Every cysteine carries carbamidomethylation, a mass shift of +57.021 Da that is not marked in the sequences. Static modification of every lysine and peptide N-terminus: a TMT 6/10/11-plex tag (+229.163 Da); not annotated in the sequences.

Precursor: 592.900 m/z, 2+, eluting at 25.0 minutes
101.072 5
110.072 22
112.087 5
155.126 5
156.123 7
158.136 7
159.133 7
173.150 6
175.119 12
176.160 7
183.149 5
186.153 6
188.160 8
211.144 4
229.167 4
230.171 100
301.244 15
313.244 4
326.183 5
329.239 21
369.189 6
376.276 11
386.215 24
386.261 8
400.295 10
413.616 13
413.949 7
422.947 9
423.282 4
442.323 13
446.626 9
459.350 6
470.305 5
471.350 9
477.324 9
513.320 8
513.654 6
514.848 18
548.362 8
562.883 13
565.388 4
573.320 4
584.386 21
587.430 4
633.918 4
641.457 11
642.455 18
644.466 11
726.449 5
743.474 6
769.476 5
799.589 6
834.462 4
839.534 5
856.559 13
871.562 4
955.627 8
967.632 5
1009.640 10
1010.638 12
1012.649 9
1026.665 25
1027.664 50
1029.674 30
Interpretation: VLKPGGR (near certain, 98%)
Modifications: only the fixed ones
Calculated monoisotopic mass: 1183.7807 Da
Matched intensity: 35%
Backbone bonds with an ion: 4 of 6
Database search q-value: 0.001
From protein: 2-methoxy-6-polyprenyl-1,4-benzoquinol methylase, mitochondrial (Coq5, Q9CXI0)
Protein positions: 235-241
Order taken from the database: P4-G6
Annotation:
- Imm-R-NH3, 112.087
- y1, 175.119
- intact tag, 230.171
- a1, 301.244
- b1, 329.239
- y4-NH3, 369.189
- y4, 386.215
- b2, 442.323
- parent-NH3 2+, 584.386
- y5-NH3, 726.449
- y5, 743.474
- b3, 799.589
- y6-NH3, 839.534
- y6, 856.559

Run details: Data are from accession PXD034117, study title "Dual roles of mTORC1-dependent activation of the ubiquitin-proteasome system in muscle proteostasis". Species: Mus musculus. The digestion used trypsin. Mass spectrometer: Q Exactive HF.